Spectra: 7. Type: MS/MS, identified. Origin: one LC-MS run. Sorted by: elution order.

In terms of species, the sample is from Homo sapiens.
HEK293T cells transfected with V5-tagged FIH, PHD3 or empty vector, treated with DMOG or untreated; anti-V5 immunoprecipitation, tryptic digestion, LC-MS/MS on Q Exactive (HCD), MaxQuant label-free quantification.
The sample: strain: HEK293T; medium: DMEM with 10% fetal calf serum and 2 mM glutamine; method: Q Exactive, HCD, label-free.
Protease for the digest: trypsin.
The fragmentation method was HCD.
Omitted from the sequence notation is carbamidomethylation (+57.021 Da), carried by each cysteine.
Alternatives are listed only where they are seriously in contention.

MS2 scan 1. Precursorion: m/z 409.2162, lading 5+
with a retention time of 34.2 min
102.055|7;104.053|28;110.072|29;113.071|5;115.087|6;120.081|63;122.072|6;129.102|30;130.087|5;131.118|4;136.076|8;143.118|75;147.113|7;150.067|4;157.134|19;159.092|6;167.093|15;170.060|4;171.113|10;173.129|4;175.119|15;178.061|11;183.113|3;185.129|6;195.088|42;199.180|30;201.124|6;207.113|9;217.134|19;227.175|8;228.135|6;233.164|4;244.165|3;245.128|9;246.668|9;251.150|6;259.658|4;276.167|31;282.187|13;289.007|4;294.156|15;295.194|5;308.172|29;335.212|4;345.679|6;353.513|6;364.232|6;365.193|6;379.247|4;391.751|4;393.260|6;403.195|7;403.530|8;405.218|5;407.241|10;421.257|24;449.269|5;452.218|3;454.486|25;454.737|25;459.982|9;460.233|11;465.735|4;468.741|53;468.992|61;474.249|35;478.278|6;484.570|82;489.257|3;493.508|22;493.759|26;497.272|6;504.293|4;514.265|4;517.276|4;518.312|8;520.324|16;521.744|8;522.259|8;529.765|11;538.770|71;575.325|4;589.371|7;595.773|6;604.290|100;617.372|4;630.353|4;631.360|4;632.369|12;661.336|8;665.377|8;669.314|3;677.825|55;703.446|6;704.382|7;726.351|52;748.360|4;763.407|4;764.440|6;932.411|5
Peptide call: AVGHLIPFMEKEREETR
Match confidence: 99%
Modifications: none | Explained intensity: 61% | Organism: Homo sapiens
Assignments: imm. E = 102.06, imm. M = 104.05, imm. H = 110.07, imm. F = 120.08, a2 = 143.12, int. GH-CO = 167.09, b2 = 171.11, y1 = 175.12, int. GH = 195.09, int. LI-CO = 199.18, int. PF-CO = 217.13, int. LI = 227.18, b3 = 228.14, int. PF = 245.13, int. HL = 251.15, y2 = 276.17, int. VGH = 294.16, int. GHL = 308.17, y5^2 = 345.68, int. HLI = 364.23, b4 = 365.19, y9^3 = 403.20, y9^3 iso1 = 403.53, int. VGHL = 407.24, int. GHLI = 421.26, y10^3 = 452.22, y7-NH3^2 = 465.74, y7^2 = 474.25, b5 = 478.28, y11^3 = 484.57, y12^3 = 522.26, y8-H2O^2 = 529.77, y8^2 = 538.77, y9-NH3^2 = 595.77, y9^2 = 604.29, y10-NH3^2 = 669.31, y10^2 = 677.83, y11^2 = 726.35

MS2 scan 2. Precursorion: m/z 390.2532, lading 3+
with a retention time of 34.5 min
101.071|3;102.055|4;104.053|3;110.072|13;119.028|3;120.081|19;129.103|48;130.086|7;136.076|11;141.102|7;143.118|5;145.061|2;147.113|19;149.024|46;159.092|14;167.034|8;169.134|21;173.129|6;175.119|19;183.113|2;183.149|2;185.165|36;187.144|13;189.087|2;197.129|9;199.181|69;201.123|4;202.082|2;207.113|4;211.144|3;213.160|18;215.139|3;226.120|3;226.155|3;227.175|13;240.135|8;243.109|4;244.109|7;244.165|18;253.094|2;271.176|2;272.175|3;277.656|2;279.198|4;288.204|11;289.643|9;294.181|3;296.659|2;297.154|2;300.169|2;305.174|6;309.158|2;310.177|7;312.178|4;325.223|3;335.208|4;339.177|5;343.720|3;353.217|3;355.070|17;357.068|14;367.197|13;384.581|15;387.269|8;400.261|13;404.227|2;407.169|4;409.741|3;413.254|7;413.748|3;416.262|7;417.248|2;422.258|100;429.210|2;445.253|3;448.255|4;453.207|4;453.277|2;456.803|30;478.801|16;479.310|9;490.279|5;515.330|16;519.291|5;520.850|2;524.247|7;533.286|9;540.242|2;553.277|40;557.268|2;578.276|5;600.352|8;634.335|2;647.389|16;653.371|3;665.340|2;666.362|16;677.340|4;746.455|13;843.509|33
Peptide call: VLIPVKQFPK
Match confidence: 99%
Modifications: none | Explained intensity: 38% | Organism: Homo sapiens
Assignments: imm. Q = 101.07, imm. F = 120.08, y1-H2O = 129.10, y1-NH3 = 130.09, y1 = 147.11, a2 = 185.17, b2 = 213.16, y2-H2O = 226.16, y2 = 244.17, int. PVK = 325.22, parent-NH3^3 = 384.58, int. KQF = 404.23, y7-NH3^2 = 413.75, y7^2 = 422.26, y8^2 = 478.80, y4 = 519.29, int. PVKQF = 600.35, y5 = 647.39, y6 = 746.46, y7 = 843.51

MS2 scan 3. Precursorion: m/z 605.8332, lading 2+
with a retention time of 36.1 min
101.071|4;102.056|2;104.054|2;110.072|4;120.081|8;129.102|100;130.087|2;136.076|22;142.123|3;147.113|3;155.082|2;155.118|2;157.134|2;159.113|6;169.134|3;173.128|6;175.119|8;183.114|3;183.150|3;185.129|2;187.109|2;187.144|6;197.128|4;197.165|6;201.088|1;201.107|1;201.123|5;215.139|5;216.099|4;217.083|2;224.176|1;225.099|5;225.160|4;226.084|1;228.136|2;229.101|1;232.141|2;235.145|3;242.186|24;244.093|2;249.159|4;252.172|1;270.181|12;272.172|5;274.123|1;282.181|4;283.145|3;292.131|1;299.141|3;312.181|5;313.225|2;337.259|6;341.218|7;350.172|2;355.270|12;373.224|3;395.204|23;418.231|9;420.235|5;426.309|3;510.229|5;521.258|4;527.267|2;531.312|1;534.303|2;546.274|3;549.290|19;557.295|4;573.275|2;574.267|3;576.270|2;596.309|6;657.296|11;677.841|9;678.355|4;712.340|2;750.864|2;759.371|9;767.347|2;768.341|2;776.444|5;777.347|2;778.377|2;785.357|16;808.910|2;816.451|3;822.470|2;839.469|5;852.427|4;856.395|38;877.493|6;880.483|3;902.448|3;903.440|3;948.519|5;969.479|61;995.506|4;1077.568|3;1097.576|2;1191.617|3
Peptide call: LKLAQFDYGR
Match confidence: 99%
Modifications: none | Explained intensity: 43%
Assignments: imm. Q = 101.07, imm. F = 120.08, imm. Y = 136.08, int. LA-CO = 157.13, y1 = 175.12, int. LA = 185.13, b2-H2O = 224.18, b2-NH3 = 225.16, y2 = 232.14, b2 = 242.19, int. KLA = 313.23, b3-H2O = 337.26, b3 = 355.27, y3 = 395.20, b4 = 426.31, y4 = 510.23, y9^2 = 549.29, y5 = 657.30, y6-H2O = 767.35, y6 = 785.36, y7 = 856.40, y8 = 969.48, y9 = 1097.58

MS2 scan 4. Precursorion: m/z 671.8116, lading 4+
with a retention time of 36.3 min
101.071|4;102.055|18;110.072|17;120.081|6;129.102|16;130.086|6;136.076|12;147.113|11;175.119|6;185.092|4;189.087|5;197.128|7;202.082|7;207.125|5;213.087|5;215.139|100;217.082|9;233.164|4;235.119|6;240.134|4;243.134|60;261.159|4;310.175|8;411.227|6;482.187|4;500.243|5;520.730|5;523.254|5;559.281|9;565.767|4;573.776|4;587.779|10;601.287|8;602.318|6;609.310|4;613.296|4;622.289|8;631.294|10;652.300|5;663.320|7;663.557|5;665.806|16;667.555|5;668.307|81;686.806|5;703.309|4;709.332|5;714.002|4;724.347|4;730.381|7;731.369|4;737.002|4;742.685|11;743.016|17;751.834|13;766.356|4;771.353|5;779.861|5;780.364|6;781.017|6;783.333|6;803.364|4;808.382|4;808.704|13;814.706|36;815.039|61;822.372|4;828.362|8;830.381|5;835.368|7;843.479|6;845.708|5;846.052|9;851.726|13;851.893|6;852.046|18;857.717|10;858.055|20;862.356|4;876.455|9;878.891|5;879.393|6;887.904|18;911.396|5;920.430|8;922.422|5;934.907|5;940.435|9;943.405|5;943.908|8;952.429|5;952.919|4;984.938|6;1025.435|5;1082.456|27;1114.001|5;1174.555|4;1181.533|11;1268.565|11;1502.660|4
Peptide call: LETDSGLEHSLPHSVGNQDPCTYK
Match confidence: 99%
Modifications: only the fixed ones | Explained intensity: 63% | Organism: Homo sapiens
Assignments: imm. Q = 101.07, imm. E = 102.06, imm. H = 110.07, y1-H2O = 129.10, y1-NH3 = 130.09, imm. Y = 136.08, y1 = 147.11, int. DP-CO = 185.09, int. TD-CO = 189.09, int. PH-CO = 207.13, int. DP = 213.09, a2 = 215.14, int. TD = 217.08, int. PH = 235.12, b2 = 243.13, y2 = 310.18, y3 = 411.23, b12-H2O^2 = 631.29, parent-NH3^4 = 667.56, y5 = 668.31, y12^2 = 703.31, y20^3 = 742.69, y20^3 iso1 = 743.02, y13^2 = 751.83, y21^3 = 781.02, y6 = 783.33, y14^2 = 808.38, y22^3 = 814.71, y22^3 iso1 = 815.04, y15^2 = 851.89, y23^3 = 857.72, y23^3 iso1 = 858.06, y7 = 911.40, y16^2 = 920.43, y17^2 = 984.94, y8 = 1025.44, y9 = 1082.46, y10 = 1181.53, y11 = 1268.57, y13 = 1502.66

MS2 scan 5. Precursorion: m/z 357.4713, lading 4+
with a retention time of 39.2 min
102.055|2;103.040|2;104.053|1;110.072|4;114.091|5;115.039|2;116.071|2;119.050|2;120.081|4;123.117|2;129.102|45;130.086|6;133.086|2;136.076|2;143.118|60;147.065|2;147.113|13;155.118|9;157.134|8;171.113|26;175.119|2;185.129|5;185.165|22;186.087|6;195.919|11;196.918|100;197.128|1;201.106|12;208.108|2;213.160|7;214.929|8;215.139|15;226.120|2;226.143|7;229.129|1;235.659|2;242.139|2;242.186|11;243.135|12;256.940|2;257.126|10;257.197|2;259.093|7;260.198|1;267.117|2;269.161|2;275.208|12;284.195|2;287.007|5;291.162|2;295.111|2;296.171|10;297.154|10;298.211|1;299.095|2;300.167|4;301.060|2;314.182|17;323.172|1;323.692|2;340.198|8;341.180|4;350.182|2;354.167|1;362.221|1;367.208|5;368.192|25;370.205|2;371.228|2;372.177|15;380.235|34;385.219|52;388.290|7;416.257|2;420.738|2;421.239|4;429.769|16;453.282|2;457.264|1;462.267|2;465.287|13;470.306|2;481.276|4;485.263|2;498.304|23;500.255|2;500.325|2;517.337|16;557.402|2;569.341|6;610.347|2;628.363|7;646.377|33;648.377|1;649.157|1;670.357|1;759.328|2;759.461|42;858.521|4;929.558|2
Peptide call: KNAAIAVLEELKK
Match confidence: 99%
Modifications: none | Explained intensity: 70% | Organism: Homo sapiens
Assignments: imm. E = 102.06, y1-H2O = 129.10, y1-NH3 = 130.09, int. AV-CO = 143.12, y1 = 147.11, int. AI-CO = 157.13, int. AV = 171.11, int. AI = 185.13, int. VL-CO = 185.17, int. NA = 186.09, int. VL = 213.16, int. LE-CO = 215.14, b2-NH3 = 226.12, int. LK = 242.19, int. LE = 243.14, int. NAA = 257.13, y2-H2O = 257.20, int. EE = 259.09, y2 = 275.21, int. IAV = 284.20, b3-H2O = 296.17, b3-NH3 = 297.15, b3 = 314.18, y5^2 = 323.69, int. LEE-H2O = 354.17, b4-H2O = 367.21, b4-NH3 = 368.19, y6-H2O^2 = 371.23, int. LEE = 372.18, y6^2 = 380.24, b4 = 385.22, y3 = 388.29, y7^2 = 429.77, y8^2 = 465.29, a5 = 470.31, b5-NH3 = 481.28, int. LEEL = 485.26, b5 = 498.30, y4 = 517.34, b6 = 569.34, y5-H2O = 628.36, y5 = 646.38, y6 = 759.46, y8 = 929.56

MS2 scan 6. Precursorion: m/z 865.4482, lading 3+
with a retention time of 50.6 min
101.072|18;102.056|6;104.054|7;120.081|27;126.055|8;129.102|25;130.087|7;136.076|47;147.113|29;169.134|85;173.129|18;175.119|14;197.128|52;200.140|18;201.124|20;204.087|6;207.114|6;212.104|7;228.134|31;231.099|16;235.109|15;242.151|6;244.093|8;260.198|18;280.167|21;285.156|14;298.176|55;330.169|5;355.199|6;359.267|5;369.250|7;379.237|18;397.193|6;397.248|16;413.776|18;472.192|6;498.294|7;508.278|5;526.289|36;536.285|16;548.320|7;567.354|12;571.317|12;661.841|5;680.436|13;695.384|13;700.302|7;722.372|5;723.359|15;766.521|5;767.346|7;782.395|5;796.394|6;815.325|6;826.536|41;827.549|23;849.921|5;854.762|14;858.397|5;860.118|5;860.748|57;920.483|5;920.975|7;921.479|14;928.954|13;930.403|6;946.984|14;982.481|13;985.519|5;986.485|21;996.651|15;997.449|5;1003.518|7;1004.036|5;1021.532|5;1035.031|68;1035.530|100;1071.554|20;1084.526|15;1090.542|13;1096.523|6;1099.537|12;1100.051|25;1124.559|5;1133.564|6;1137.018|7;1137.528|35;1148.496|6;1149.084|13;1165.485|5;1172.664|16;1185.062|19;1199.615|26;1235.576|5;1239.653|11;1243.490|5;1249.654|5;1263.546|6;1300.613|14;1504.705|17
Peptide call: PVTVEPMDQLDDEEGLPEKLVIK
Match confidence: 99%
Modifications: none | Explained intensity: 51% | Organism: Homo sapiens
Assignments: imm. Q = 101.07, imm. E = 102.06, imm. M = 104.05, y1-H2O = 129.10, y1-NH3 = 130.09, y1 = 147.11, a2 = 169.13, b2 = 197.13, y2 = 260.20, b3-H2O = 280.17, b3 = 298.18, int. TVE = 330.17, int. PEK = 355.20, y3 = 359.27, a4 = 369.25, b4-H2O = 379.24, b4 = 397.25, y7^2 = 413.78, a5 = 498.29, b5-H2O = 508.28, b5 = 526.29, int. PEKLV = 567.35, int. PEKLVI = 680.44, int. PMDQLD = 700.30, y7 = 826.54, y16^2 = 920.98, y16^2 iso1 = 921.48, y17^2 = 986.49, y9 = 996.65, b9 = 997.45, y18^2 = 1035.03, y18^2 iso1 = 1035.53, y19-H2O^2 = 1090.54, y19^2 = 1099.54, y20^2 = 1149.08, y21^2 = 1199.62

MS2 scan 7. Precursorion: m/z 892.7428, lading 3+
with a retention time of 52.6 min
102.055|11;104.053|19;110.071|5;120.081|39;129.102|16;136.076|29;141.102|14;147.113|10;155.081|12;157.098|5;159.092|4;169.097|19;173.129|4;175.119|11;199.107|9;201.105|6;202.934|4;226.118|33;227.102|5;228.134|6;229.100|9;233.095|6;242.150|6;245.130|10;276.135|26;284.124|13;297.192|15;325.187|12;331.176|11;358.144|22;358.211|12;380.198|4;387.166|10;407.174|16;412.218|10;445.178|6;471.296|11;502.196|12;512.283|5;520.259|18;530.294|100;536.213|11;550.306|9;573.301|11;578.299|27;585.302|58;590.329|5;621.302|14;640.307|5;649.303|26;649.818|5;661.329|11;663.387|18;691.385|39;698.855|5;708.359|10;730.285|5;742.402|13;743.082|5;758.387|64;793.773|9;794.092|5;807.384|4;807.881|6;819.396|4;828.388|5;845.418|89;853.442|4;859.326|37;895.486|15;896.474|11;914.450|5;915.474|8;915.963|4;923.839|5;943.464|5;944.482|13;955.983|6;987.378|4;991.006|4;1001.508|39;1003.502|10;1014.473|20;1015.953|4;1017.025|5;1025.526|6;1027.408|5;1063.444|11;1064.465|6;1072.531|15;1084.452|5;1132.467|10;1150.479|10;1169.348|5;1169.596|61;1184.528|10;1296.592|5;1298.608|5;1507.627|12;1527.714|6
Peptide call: GAFMLEPEGMSPMEPAGVSPMPGTQK
Match confidence: 99%
Modifications: none | Explained intensity: 67% | Organism: Homo sapiens
Assignments: imm. E = 102.06, imm. M = 104.05, imm. F = 120.08, y1-H2O = 129.10, int. PA-CO = 141.10, y1 = 147.11, int. PG = 155.08, int. GV = 157.10, int. PA = 169.10, int. EP-CO = 199.11, int. PM-CO = 201.11, int. PAG = 226.12, int. EP = 227.10, int. AGV = 228.13, int. PM = 229.10, int. ML = 245.13, b3 = 276.14, int. PEG = 284.12, int. PAGV = 325.19, y6^2 = 331.18, int. PME = 358.14, y3-H2O = 358.21, b4 = 407.17, int. PAGVS = 412.22, int. SPME = 445.18, int. PEGMS = 502.20, y5-H2O = 512.28, b5 = 520.26, y5 = 530.29, y12^2 = 585.30, a6 = 621.30, b6 = 649.30, y13^2 = 649.82, y6 = 661.33, y7 = 758.39, y16^2 = 807.38, y16^2 iso1 = 807.88, y8-NH3 = 828.39, y8 = 845.42, y9 = 944.48, y10 = 1001.51, y20^2 = 1014.47, b10 = 1063.44, y11 = 1072.53, b11-H2O = 1132.47, b11 = 1150.48, y12 = 1169.60, b14 = 1507.63